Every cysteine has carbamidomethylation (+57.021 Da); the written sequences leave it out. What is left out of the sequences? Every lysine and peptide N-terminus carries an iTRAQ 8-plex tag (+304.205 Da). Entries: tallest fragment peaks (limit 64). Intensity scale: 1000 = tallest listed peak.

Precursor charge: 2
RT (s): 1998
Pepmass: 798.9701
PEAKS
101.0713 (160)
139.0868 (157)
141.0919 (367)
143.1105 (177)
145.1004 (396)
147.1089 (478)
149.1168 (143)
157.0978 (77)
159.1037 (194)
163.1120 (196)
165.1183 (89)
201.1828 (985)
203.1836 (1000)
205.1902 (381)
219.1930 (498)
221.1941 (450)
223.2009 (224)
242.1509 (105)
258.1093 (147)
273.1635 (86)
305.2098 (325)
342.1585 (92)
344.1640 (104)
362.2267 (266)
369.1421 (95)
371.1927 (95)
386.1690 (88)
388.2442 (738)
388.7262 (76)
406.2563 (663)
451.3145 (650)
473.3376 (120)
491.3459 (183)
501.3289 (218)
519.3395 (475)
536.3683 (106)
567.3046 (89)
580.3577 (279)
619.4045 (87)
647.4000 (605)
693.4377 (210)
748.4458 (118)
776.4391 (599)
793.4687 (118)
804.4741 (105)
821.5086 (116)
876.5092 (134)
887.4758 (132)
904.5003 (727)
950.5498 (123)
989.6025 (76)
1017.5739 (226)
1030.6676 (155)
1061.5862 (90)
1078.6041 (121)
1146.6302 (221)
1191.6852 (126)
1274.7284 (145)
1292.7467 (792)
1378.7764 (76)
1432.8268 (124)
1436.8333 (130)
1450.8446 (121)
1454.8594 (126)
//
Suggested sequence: TLQEQLEK, probability 0.99
Mods: only the fixed ones
Monoisotopic mass: 1595.9344 Da
Matched intensity: 41%
Backbone bonds with an ion: 7 of 7
Precursor neutral mass: 1595.926 Da
Residues the ladder does not order: none
Fragment assignments:
101.0713	immonium Q
305.2098	tag ion
371.1927	internal LQE
406.2563	b1
451.3145	y1
491.3459	a2
501.3289	b2-H2O
519.3395	b2
580.3577	y2
619.4045	a3
647.4000	b3
693.4377	y3
748.4458	a4
776.4391	b4
804.4741	y4-NH3
821.5086	y4
876.5092	a5
887.4758	b5-NH3
904.5003	b5
950.5498	y5
1017.5739	b6
1061.5862	y6-NH3
1078.6041	y6
1146.6302	b7
1191.6852	y7

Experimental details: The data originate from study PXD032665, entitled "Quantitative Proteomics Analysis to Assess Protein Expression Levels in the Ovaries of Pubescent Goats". The sample comes from Capra hircus. Experimental condition: strain: Anhui white goat; material: ovary; itraq mix: prepubertal and pubertal ovaries. Digestion protease: trypsin. Instrument for these spectra: Q Exactive HF.